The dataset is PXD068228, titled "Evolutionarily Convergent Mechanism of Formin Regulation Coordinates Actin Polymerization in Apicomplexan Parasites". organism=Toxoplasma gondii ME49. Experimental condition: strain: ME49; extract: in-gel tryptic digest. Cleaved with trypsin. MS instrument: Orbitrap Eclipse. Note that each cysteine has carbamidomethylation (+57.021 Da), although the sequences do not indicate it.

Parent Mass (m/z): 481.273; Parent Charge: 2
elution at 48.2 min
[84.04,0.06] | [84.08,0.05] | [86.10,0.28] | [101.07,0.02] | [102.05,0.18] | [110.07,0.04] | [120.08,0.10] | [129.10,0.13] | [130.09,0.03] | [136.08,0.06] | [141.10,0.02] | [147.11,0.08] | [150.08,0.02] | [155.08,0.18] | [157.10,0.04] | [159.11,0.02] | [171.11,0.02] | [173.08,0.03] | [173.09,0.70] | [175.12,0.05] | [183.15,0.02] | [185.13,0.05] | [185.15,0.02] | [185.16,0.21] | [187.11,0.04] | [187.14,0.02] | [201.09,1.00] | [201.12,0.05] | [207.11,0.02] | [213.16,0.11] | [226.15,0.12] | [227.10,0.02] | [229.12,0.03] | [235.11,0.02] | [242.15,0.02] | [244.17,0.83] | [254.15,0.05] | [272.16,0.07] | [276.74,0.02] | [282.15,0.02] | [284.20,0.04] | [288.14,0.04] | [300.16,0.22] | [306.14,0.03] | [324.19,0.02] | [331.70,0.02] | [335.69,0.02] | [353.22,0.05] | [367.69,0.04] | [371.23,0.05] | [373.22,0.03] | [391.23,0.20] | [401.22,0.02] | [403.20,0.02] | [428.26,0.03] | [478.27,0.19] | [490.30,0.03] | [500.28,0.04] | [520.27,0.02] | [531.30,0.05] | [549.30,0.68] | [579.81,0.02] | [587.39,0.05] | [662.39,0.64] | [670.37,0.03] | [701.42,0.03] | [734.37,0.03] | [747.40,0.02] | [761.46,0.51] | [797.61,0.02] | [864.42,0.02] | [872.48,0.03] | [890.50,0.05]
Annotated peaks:
147.11,y1
244.17,y2
391.23,y3
478.27,y4
549.30,y5
662.39,y6
331.70,y6²⁺
761.46,y7
890.50,y8
201.09,b2
300.16,b3
129.10,y1-H2O
130.09,y1-NH3
226.15,y2-H2O
373.22,y3-H2O
531.30,y5-H2O
282.15,b3-H2O
173.09,a2
272.16,a3
185.13,internal IA
185.16,internal VI-CO
201.12,internal EV-CO
207.11,internal SF-CO
213.16,internal VI
229.12,internal EV
235.11,internal SF
284.20,internal VIA
288.14,internal ASF-H2O
306.14,internal ASF
371.23,internal VIAS
403.20,internal ASFP
84.04,E-H2O immonium
84.08,K-NH3 immonium
86.10,L/I immonium
102.05,E immonium
120.08,F immonium
ID: AEVIASFPK 0.99
Bond coverage: 8 of 8; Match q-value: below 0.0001; Species: Toxoplasma gondii; Precursor neutral mass: 960.531 Da; Residues whose order the peaks leave open: none